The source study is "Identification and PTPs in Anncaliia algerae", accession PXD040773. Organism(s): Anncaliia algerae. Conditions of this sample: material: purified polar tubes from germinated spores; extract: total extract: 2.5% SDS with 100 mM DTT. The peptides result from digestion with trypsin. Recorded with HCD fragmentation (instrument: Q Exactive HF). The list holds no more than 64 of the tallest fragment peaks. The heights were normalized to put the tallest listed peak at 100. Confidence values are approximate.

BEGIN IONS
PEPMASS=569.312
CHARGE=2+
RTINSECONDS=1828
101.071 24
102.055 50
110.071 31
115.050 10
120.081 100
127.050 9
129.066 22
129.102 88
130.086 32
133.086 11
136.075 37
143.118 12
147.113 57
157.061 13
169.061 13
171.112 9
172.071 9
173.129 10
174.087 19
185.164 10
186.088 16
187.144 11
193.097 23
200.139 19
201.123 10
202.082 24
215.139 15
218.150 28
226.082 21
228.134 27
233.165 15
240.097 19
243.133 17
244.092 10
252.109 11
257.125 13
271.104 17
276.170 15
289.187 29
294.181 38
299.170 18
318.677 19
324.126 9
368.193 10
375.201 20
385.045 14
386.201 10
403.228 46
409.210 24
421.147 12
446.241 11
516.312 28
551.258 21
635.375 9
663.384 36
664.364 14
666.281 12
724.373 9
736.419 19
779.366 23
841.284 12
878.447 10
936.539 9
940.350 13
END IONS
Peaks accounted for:
- 147.113: y(1)
- 294.181: y(2)
- 409.210: y(3)
- 635.375: y(5)
- 736.419: y(6)
- 936.539: y(8)
- 202.082: b(2)
- 129.102: y(1)-H2O
- 130.086: y(1)-NH3
- 276.170: y(2)-H2O
- 271.104: b(3)-H2O
- 174.087: a(2)
- 120.081: imm F
Best candidate: NSSLTLIDFK
Match confidence: 99%
PTMs: none
Molecular formula: C51H84N12O17
Calculated monoisotopic mass: 1136.6077 Da
Bond coverage: 6 of 9
Source protein: acetate--CoA ligase (H312_00033, A0A059F595)
Protein positions: 122-131
Species: Anncaliia algerae
Precursor neutral mass: 1136.609 Da